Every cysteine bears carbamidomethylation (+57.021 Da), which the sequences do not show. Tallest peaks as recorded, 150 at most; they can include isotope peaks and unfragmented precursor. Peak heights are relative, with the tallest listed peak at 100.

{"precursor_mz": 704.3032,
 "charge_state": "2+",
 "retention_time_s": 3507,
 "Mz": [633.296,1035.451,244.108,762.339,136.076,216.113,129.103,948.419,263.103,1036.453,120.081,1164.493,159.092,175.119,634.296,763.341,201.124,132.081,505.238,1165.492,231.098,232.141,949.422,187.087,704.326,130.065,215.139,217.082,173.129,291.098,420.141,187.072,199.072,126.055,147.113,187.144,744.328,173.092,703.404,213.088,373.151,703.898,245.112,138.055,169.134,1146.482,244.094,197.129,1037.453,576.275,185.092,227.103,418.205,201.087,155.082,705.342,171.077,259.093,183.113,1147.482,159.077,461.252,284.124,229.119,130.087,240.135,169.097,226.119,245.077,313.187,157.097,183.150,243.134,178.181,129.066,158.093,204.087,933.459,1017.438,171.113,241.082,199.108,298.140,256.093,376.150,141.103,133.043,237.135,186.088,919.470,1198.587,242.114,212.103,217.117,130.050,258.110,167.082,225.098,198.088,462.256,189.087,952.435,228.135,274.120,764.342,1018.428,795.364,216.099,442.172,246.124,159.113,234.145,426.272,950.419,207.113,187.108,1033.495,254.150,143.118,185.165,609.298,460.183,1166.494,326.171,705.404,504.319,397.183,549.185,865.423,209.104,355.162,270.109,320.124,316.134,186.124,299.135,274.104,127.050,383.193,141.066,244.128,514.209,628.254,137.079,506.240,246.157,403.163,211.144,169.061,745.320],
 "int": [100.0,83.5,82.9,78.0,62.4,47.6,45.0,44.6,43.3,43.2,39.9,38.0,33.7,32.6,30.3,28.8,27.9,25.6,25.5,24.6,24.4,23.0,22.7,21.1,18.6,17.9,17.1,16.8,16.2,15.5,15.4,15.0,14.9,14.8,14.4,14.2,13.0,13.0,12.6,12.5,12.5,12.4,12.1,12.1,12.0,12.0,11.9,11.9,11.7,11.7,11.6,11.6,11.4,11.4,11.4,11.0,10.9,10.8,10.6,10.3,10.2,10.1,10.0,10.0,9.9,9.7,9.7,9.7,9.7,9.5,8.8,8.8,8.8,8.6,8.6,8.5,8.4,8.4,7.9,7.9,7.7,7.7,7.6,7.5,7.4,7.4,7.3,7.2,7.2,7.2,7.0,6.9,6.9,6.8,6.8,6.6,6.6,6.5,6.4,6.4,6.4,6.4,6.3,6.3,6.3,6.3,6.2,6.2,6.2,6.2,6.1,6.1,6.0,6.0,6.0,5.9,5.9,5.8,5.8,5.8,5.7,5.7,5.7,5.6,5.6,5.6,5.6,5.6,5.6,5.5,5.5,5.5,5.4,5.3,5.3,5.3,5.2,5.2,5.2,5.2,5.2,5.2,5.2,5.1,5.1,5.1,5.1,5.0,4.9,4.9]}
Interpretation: GWESWEGASGEGR (near certain, 99%)
Molecular formula: C60H82N18O22; Error: +4.8 ppm; Matched intensity: 50%; Backbone bonds with an ion: 10 of 12; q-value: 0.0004; Organism: Mus musculus; Order taken from the database: G1-W2, G10-E11
Fragment assignments: internal-GA 129.07 | internal-AS-18 141.07 | y1-17 158.09 | internal-AS 159.08 | imm(W) 159.09 | internal-EG-18 169.06 | y1 175.12 | internal-EG 187.07 | internal-ES-28 189.09 | internal-GAS-18 198.09 | internal-ES-18 199.07 | internal-GAS 216.10 | a2 216.11 | internal-ES 217.08 | a2+i 217.12 | y2 232.14 | internal-GEG 244.09 | b2 244.11 | b2+i 245.11 | internal-SW-28 246.12 | internal-SGE-18 256.09 | internal-EGA 258.11 | internal-SGE 274.10 | internal-SW 274.12 | b3 373.15 | internal-WES 403.16 | y4 418.21 | b4-18 442.17 | b4 460.18 | y5 505.24 | y5+i 506.24 | y6 576.28 | b5-18 628.25 | y7 633.30 | y7+i 634.30 | y8-18 744.33 | y8-17 745.32 | y8 762.34 | y8+i 763.34 | y8+2i 764.34 | y9 948.42 | y9+i 949.42 | y9+2i 950.42 | y10-18 1017.44 | y10-17 1018.43 | y10 1035.45 | y10+i 1036.45 | y10+2i 1037.45 | y11-18 1146.48 | y11-18+i 1147.48 | y11 1164.49 | y11+i 1165.49 | y11+2i 1166.49

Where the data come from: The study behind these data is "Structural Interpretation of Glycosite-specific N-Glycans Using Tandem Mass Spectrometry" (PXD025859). Experimental condition: organism: Mus musculus; material: brain; treatment: sialidase. Proteins were subjected to digestion with trypsin. How were the spectra acquired? On Orbitrap Fusion Lumos, using HCD.